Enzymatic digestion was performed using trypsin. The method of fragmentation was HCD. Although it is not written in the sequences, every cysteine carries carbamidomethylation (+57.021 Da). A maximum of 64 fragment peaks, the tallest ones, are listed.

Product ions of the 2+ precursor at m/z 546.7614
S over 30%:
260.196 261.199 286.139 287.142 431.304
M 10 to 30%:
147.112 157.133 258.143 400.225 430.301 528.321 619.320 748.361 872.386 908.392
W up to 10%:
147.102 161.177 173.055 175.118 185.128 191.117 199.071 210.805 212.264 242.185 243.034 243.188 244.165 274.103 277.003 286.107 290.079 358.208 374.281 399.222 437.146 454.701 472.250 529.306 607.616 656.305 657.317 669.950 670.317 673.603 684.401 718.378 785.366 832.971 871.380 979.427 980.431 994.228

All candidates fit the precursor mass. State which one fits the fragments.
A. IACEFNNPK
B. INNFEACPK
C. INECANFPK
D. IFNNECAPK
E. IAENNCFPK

Choose A, IACEFNNPK.

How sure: 0.99
Annotation: {"y1+": 147.112, "a2+": 157.133, "b2+": 185.128, "y2+": 244.165, "y3+": 358.208, "y7++": 454.701, "y4+": 472.250, "y5+": 619.320, "y6+": 748.361, "y7+": 908.392, "y8+": 979.427, "y8+ isotope": 980.431}